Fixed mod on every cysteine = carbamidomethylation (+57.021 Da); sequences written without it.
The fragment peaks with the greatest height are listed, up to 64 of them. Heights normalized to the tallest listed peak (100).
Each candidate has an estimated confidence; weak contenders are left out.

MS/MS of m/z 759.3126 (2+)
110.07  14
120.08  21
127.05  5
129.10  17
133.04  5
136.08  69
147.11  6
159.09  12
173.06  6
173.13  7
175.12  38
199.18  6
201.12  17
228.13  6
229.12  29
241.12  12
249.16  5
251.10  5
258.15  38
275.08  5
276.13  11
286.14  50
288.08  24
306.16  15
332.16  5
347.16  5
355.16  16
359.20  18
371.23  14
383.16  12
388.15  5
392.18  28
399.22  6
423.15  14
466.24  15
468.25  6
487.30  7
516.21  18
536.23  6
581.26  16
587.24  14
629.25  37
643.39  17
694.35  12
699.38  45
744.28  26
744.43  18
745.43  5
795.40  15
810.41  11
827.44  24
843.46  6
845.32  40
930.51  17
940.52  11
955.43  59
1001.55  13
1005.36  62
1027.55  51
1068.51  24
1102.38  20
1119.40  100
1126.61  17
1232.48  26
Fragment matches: 133.04 (immonium C(cam)), 136.08 (immonium Y), 173.06 (b2), 175.12 (y1), 228.13 (int LN), 258.15 (a3), 275.08 (int NC), 286.14 (b3), 306.16 (y2), 371.23 (a4), 399.22 (b4), 629.25 (y4), 744.28 (y5), 845.32 (y6), 1005.36 (y7), 1102.38 (y8-NH3), 1119.40 (y8), 1232.48 (y9)
Best match: N(deam)GLLNCTDCYMR
Probability correct: 0.98
Competing matches: none
PTMs: deamidation on N1 | Precursor error: -0.1 ppm | Explained intensity: 44% | Bond coverage: 9 of 11 | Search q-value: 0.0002 | Species: Mus musculus | Precursor neutral mass: 1516.611 Da

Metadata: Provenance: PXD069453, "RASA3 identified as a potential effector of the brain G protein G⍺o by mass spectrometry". The sample under study is from Mus musculus. The sample: material: whole brain lysate immunoprecipitate; treatment: anti-Gαo IP, GTPγS; dose: 100 µM nucleotide; extract: gel plug in-gel tryptic digest. Protein digestion was performed with trypsin. Tandem mass spectra were obtained on Q Exactive Plus by means of HCD fragmentation.